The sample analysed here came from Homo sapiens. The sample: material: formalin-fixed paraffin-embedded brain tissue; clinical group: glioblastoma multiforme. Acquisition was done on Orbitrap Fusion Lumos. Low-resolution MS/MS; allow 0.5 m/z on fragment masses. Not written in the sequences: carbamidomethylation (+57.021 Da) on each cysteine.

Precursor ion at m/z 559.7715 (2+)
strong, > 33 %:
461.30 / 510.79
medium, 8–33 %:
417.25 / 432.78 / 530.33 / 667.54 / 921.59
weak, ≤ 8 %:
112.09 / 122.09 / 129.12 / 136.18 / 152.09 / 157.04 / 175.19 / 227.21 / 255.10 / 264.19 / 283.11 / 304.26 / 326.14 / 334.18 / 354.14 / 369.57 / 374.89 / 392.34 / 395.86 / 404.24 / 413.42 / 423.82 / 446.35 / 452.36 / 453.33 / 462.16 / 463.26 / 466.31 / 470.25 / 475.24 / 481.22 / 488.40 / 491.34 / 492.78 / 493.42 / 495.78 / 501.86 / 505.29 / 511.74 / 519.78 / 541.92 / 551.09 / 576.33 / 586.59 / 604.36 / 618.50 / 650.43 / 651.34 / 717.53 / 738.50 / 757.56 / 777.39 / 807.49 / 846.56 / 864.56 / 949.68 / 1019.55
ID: VGGS(ph)AHLLER (0.99)
Share of listed intensity explained: 78%
Bond coverage: 6 of 9
Observed mass: 1117.528 Da
Peak annotations: 129.12 a2, 175.19 y1, 283.11 b4-H3PO4, 304.26 y2, 334.18 y5 2+, 354.14 b5-H3PO4, 404.24 y7-H3PO4 2+, 417.25 y3, 432.78 y8-H3PO4 2+, 452.36 b5, 453.33 b5 isotope, 461.30 y9-H3PO4 2+, 491.34 b6-H3PO4, 510.79 precursor-H3PO4 2+, 530.33 y4, 604.36 b7-H3PO4, 667.54 y5, 717.53 b8-H3PO4, 738.50 y6, 807.49 y7-H3PO4, 846.56 b9-H3PO4, 864.56 y8-H3PO4, 921.59 y9-H3PO4